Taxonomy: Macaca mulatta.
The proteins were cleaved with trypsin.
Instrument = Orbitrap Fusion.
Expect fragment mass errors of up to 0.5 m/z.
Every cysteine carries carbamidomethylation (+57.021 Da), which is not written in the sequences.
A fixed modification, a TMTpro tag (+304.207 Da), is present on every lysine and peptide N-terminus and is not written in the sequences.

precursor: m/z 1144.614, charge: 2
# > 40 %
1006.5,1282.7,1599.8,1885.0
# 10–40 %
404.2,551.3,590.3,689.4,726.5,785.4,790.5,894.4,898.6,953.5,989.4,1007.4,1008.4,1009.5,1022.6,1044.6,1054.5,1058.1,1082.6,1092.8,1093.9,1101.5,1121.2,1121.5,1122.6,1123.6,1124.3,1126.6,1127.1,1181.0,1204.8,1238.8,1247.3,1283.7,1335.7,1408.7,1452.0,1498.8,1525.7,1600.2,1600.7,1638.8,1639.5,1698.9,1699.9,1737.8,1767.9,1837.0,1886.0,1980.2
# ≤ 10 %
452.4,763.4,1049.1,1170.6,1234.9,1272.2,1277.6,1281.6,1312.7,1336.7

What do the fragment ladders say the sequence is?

Precursor m/z 1144.614 at 2+ works out to 2287.213 Da neutral mass.

In the y series, reading runs from the C-terminus and begins at water plus a proton (19.018):
y? 452.4: +433.4 = an open gap
y? 551.3: +98.9 = V
y? 763.4: +212.1 = a mass that would fit D + P, or L/I + V
y? 1006.5: +243.1 = a mass that would fit D + Q, or E + N, or G + W, or R + S
y? 1121.5: +115.0 = D
y? 1335.7: +214.2 = a mass that would fit D + V, or L/I + T
y? 1498.8: +163.1 = Y
y? 1599.8: +101.0 = T
y? 1698.9: +99.1 = V
y? 1885.0: +186.1 = W
Remaining mass between the last y ion and MH+: 403.2 = V with the terminal +304.21

Start at 1.007 (a proton) and follow the b series from the N-terminus:
b1 404.2: +403.2 = V with the terminal +304.21
b2 590.3: +186.1 = W
b3 689.4: +99.1 = V
b4 790.5: +101.1 = T
b5 953.5: +163.0 = Y
b6 1054.5: +101.0 = T
b8 1282.7: +228.2 = a mass that would fit D + L/I, or E + V, or M + P, or N + N
b? 1525.7: +243.0 = a mass that would fit D + Q, or E + N, or G + W, or R + S
b? 1638.8: +113.1 = L/I
b? 1737.8: +99.0 = V
b? 1837.0: +99.2 = V
From: last b ion; to: whole peptide (MH+ - H2O); difference: 433.2 = an open gap

The complement of y 1121.5 lies 113.2 from b 1054.5: L/I

Partial sequence: VWVTYTLD[243.0]LVV[433.4]. Any L could be I.

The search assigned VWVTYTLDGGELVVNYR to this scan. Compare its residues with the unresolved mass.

243.0: GGE, 243.086 by calculation
433.4: NYR, 433.207 by calculation
Whole peptide: calculated 2287.217 Da, measured 2287.213.

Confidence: 99%
Annotation:
404.2 → b1
452.4 → y3
551.3 → y4
590.3 → b2
689.4 → b3
763.4 → y6
790.5 → b4
953.5 → b5
1006.5 → y9
1007.4 → y9 iso1
1054.5 → b6
1121.5 → y10
1122.6 → y10 iso1
1282.7 → b8
1283.7 → b8 iso1
1335.7 → y12
1336.7 → y12 iso1
1498.8 → y13
1525.7 → b11
1599.8 → y14
1638.8 → b12
1698.9 → y15
1699.9 → y15 iso1
1737.8 → b13
1837.0 → b14
1885.0 → y16
1886.0 → y16 iso1